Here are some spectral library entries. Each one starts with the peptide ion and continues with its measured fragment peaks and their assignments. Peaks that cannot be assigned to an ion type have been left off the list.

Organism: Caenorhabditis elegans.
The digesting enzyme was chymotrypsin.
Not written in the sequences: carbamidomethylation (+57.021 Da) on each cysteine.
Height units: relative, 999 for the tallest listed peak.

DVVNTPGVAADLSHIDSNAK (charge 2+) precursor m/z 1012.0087
187.108 303 a2
214.119 125 int. VN
215.103 462 b2
254.151 103 int. PGV
314.172 154 b3
325.187 48 int. PGVA
338.183 57 int. LSH
396.224 53 int. PGVAA
419.226 105 y4
428.216 58 b4
430.194 77 int. IDSN
511.253 123 b5-H2O
529.263 100 b5
534.253 142 y5
577.276 51 y11-NH3²⁺
647.337 113 y6
739.371 54 y15-NH3²⁺
784.398 224 y7
871.429 207 y8
984.513 225 y9
1099.541 118 y10
1170.577 244 y11
1223.601 58 y12-H2O
1241.618 333 y12
1340.679 50 y13
1397.709 154 y14
1476.745 98 y15-H2O
1494.758 999 y15
Confidence in the match: firm

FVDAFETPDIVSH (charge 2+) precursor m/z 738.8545
156.077 290 y1
185.092 99 int. PD-CO
213.087 240 int. PD
215.103 70 int. VD
219.150 999 a2
225.099 161 y2-H2O
243.109 503 y2
247.145 311 b2
277.119 132 int. FE
286.140 65 int. VDA
314.135 103 int. TPD
326.172 276 int. PDI
334.140 207 int. DAF
342.178 262 y3
362.172 573 b3
378.166 85 int. FET
425.240 147 int. PDIV
427.219 132 int. TPDI
433.210 100 b4
455.262 146 y4
463.183 68 int. DAFE
512.273 87 int. PDIVS
667.343 502 y6
768.390 184 y7
879.422 79 y8-H2O
897.433 143 y8
1044.500 156 y9
1230.566 179 y11
Confidence in the match: firm